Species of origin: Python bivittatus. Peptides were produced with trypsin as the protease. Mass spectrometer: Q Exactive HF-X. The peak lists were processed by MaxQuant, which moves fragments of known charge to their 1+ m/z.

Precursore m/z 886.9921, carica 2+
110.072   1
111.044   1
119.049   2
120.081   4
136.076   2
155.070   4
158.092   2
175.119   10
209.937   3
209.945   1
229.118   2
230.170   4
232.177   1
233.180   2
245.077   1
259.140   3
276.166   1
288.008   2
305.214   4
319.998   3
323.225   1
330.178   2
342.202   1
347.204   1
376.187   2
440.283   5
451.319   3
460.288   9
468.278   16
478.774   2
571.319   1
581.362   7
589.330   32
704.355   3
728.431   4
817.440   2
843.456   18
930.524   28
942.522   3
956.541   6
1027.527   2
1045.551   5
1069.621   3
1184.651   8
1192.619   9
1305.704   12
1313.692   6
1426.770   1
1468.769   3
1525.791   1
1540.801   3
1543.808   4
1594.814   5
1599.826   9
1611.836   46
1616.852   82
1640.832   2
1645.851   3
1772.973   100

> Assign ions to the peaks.
y1 +R 175.12
y2 +T 276.17
y3 +A 347.20
y4 +L 460.29
y5 +E 589.33
y6 +D 704.36
y7 +L 817.44
y8 +L 930.52
y9 +D 1045.55
y10 +F 1192.62
y11 +L 1305.70
b1 +(tmtpro)-Y 468.28
b2 +L 581.36
b3 +F 728.43
b4 +D 843.46
b5 +L 956.54
b6 +L 1069.62
b7 +D 1184.65
b8 +E 1313.69
b9 +L 1426.77
y1-17 158.09
y2-17 259.14
y3-17 330.18
y5-18 571.32
a1 440.28
precursor 1772.97
DLL internal 342.20
LFD internal 376.19
F immonium 120.08
Y immonium 136.08
intact tag 305.21

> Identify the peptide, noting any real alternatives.
* (tmtpro)-YLFDLLDELATR 99%

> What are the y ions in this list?
y1, y2, y3, y4, y5, y6, y7, y8, y9, y10 and y11.

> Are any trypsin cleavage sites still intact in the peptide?
Missed cleavages: none.